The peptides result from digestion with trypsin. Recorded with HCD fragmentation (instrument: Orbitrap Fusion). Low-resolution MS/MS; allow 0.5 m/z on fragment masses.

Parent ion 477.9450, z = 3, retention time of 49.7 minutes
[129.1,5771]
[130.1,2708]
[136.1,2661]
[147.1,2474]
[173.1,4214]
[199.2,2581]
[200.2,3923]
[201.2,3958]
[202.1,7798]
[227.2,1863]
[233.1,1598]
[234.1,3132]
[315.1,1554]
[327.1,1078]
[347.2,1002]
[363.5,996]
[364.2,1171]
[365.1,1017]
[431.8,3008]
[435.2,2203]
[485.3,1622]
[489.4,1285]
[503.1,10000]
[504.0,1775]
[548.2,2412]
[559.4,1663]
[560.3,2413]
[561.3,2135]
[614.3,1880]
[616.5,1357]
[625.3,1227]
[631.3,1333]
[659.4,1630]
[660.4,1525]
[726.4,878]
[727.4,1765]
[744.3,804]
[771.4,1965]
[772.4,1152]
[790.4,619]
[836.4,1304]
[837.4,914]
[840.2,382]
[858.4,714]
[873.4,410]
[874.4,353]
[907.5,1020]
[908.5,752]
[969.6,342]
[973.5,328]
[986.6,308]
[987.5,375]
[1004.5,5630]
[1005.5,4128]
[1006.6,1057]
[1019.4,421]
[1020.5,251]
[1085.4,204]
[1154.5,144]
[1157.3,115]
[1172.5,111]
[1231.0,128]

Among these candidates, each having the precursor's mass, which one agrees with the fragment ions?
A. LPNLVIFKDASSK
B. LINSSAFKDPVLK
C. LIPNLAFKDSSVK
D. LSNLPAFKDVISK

D, that is, LSNLPAFKDVISK. Looking at matched b and y ions, we get 3 for A, 6 for B, 3 for C and 15 for D.

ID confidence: 99%
Peak labels: 147.1 y_1; 234.1 y_2; 347.2 y_3; 561.3 y_5; 836.4 y_7; 907.5 y_8; 1004.5 y_9; 503.1 y_9++; 559.4 y_10++; 616.5 y_11++; 201.2 b_2; 315.1 b_3; 1085.4 b_10; 129.1 y_1-H2O; 987.5 y_9-NH3; 969.6 b_9-NH3; 173.1 a_2; 485.3 b_9-NH3++ or b_9-H2O++; 908.5 y_8 isotope; 1005.5 y_9 isotope